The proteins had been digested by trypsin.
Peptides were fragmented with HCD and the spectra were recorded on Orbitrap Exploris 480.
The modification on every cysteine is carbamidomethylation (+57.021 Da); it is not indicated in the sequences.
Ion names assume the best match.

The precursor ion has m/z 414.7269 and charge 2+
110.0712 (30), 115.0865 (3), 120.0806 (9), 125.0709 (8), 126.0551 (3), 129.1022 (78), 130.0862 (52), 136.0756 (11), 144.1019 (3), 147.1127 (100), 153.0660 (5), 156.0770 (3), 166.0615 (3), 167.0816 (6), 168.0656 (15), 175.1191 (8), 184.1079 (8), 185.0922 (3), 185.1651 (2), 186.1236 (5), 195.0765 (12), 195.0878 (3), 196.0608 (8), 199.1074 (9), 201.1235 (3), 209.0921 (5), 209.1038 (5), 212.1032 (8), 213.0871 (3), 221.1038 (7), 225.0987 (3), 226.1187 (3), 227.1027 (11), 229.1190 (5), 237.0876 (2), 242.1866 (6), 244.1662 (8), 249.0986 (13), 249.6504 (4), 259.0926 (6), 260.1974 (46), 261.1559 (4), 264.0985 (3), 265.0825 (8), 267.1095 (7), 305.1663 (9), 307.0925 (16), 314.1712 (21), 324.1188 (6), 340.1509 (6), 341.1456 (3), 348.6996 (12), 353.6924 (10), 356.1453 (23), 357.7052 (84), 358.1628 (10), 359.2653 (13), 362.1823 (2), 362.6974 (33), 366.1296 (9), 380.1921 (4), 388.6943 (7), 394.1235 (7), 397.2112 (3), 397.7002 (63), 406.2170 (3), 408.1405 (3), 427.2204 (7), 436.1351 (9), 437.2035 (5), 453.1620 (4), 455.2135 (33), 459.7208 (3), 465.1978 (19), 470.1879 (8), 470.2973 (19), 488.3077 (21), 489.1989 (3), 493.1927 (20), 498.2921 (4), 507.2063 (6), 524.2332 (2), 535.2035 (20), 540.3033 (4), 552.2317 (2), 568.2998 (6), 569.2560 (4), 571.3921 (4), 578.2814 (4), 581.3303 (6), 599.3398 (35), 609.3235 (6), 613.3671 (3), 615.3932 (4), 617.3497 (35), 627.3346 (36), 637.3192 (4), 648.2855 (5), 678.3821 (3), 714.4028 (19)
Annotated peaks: 147.1127 [y(1)] | 357.7052 [y(6)^2] | 129.1022 [y(1)-H2O] | 130.0862 [y(1)-NH3] | 260.1974 [y(2)] | 617.3497 [y(5)] | 599.3398 [y(5)-H2O] | 455.2135 [internal PEEV] | 356.1453 [internal PEE] | 488.3077 [y(4)] | 714.4028 [y(6)] | 470.2973 [y(4)-H2O] | 359.2653 [y(3)] | 348.6996 [y(6)-H2O^2] | 195.0765 [b(2)-NH3] | 358.1628 [internal EEV] | 184.1079 [a(2)] | 212.1032 [b(2)] | 470.1879 [b(4)] | 340.1509 [internal EEV-H2O] | 568.2998 [internal PEEVI] | 324.1188 [b(3)-NH3] | 242.1866 [y(2)-H2O] | 569.2560 [b(5)] | 453.1620 [b(4)-NH3] | 341.1456 [b(3)] | 406.2170 [precursor-NH3^2] | 552.2317 [b(5)-NH3]
Proposed peptide: NPEEVIK
Chance of being right: 99%
Modified residues: none; Theoretical neutral mass: 827.4389 Da; Precursor mass error: +0.4 ppm; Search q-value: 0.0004; Observed mass: 827.439 Da